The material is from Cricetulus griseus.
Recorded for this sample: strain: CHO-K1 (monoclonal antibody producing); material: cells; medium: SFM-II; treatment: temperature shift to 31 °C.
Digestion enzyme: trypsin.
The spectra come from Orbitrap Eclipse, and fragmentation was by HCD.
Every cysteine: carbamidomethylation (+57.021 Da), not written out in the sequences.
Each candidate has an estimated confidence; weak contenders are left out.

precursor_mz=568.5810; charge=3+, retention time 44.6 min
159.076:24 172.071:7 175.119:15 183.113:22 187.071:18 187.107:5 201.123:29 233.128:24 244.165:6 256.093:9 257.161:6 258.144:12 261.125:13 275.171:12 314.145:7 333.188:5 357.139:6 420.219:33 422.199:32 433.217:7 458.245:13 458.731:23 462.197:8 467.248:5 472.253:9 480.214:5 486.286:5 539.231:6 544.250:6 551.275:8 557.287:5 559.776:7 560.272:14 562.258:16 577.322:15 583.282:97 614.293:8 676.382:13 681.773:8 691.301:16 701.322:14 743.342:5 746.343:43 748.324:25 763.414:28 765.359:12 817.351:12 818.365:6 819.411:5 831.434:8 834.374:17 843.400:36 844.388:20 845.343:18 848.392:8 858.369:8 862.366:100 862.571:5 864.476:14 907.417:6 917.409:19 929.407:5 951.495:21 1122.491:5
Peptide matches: {"EVLCDGTADGECLHK": 0.90}
Modifications: only the fixed ones | Chemical formula: C68H110N20O27S2 | Theoretical neutral mass: 1702.7291 Da | Species: Cricetulus griseus | Observed mass: 1702.721 Da | Residues the ladder does not order: E1-L3, C4-D5, G6-T7, G10-E11, C12-K15
Ion assignments: 557.287 -> y4 | 743.342 -> y6 | 858.369 -> y7 | 929.407 -> y8 | 544.250 -> y10^2 | 681.773 -> y12^2 | 201.123 -> a2
Further peaks fit a co-eluting peptide: RFEEEGNPYYSSAR (3+), giving 175.119 -> y1 | 333.188 -> y3 | 420.219 -> y4 | 433.217 -> b3 | 562.258 -> b4 | 583.282 -> y5 | 691.301 -> b5 | 746.343 -> y6 | 748.324 -> b6 | 843.400 -> y7 | 862.366 -> b7